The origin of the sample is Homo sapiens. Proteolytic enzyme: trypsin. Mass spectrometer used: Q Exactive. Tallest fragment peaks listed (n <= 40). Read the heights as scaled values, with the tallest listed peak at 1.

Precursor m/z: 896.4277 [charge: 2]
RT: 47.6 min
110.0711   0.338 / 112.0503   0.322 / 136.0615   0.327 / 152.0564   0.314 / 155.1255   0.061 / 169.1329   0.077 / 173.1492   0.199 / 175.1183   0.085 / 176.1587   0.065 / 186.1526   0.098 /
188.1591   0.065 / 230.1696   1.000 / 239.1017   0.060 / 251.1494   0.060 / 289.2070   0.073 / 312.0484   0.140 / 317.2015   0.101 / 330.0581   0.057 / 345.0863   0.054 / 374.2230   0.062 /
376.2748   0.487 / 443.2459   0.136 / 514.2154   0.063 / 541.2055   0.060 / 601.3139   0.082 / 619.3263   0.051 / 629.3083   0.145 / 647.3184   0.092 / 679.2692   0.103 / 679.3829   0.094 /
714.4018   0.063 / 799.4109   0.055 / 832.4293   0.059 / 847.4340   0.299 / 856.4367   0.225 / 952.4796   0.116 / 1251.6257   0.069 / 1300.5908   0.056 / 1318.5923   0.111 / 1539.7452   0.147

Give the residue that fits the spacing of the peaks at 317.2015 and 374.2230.
The spacing comes out at 57.0215. That corresponds to glycine (G), residue mass 57.0215.

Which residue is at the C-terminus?
That is lysine (K).

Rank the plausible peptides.
(tmt)-SGS(ph)GEIGSETSDK(tmt) - secure, 99%

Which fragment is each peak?
230.1696: cleaved tag, 289.2070: a1, 317.2015: b1, 374.2230: b2, 376.2748: y1, 443.2459: b3-H3PO4, 629.3083: b5-H3PO4, 679.3829: y4, 799.4109: b7-H3PO4, 847.4340: prec-H3PO4²⁺, 952.4796: y7, 1251.6257: y10, 1318.5923: b12-H3PO4

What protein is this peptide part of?
Bridge-like lipid transfer protein family member 3B (BLTP3B, A0JNW5), residues 987 to 999.

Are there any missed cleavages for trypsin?
Zero.

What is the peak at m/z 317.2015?
The ion b1 accounts for m/z 317.2015: the first residue (S), charge 1+.

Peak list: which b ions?
b1 and b2.